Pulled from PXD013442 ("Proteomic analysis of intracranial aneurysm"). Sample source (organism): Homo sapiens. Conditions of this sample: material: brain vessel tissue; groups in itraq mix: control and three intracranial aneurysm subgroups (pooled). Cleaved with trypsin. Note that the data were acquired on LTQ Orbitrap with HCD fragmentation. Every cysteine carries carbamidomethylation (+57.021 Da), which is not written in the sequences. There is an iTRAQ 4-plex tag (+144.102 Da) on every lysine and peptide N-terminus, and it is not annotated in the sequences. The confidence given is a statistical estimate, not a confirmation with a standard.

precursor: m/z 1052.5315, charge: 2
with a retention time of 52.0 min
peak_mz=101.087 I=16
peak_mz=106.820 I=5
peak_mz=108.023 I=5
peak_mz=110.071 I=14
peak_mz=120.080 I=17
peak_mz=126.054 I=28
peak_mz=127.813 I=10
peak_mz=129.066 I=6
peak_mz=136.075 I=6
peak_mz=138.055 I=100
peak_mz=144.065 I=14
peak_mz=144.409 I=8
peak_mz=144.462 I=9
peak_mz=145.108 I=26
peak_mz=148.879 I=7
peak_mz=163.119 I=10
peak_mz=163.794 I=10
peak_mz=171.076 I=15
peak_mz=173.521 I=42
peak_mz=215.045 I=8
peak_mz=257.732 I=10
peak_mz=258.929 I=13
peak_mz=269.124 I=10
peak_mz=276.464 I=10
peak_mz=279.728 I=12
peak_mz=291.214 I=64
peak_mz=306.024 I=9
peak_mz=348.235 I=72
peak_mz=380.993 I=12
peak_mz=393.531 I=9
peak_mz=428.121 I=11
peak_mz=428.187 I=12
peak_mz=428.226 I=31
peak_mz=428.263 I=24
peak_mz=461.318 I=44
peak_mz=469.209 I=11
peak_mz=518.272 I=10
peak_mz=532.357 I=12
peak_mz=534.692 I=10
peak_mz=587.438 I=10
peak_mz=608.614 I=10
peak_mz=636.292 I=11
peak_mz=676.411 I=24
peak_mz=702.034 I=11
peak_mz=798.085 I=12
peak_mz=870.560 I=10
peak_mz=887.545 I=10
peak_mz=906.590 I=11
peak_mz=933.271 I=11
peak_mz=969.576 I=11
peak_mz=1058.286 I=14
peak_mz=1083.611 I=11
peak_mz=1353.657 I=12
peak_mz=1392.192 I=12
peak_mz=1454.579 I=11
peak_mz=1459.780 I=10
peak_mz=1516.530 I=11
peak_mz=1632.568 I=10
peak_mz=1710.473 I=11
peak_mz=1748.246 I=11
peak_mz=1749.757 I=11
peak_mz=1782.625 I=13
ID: DSGRDYVSQFEGSALGK (strong)
Calculated monoisotopic mass: 2103.0476 Da
Bonds covered: 5 of 16
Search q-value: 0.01
Protein match: Apolipoprotein A-I (APOA1, P02647)
Organism: Homo sapiens
Peak assignments: 120.080 (Imm-F), 136.075 (Imm-Y), 145.108 (whole tag), 291.214 (y1), 348.235 (y2), 461.318 (y3), 532.357 (y4), 676.411 (y6)